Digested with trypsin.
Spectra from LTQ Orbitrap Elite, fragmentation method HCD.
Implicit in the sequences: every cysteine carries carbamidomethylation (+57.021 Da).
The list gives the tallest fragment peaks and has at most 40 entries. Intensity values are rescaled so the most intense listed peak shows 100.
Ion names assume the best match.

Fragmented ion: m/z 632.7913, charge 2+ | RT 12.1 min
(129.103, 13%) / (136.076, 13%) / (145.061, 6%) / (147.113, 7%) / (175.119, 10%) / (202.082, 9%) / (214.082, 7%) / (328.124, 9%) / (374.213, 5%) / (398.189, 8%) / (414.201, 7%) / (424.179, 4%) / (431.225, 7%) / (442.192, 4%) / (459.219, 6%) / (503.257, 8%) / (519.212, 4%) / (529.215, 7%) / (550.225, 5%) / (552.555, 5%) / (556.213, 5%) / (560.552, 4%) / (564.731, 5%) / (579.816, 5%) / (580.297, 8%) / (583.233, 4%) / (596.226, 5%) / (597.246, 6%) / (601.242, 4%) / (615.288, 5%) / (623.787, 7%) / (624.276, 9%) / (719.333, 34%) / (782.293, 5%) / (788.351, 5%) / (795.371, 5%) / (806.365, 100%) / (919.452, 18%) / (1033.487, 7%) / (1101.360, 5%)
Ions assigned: {"y1 +R": 175.119, "y3 +QA": 374.213, "y4 +E": 503.257, "y6 +SE": 719.333, "y7 +S": 806.365, "y8 +L": 919.452, "y9 +N": 1033.487, "b2 +GS": 145.061, "b5 +SNL": 459.219, "y7-H2O": 788.351, "b3-H2O": 214.082, "b4-H2O": 328.124, "b5-NH3": 442.192, "a5": 431.225, "p-H2O²⁺": 623.787, "p-NH3²⁺": 624.276, "internal-SN": 202.082}
Best match: GSSNLSSEEQAR 0.99
Mods: none; Monoisotopic mass: 1263.5691 Da; Error: -0.8 ppm; Explained intensity: 64%; Bond coverage: 8 of 11; Precursor neutral mass: 1263.568 Da; Peptide ends: one end was not made by the enzyme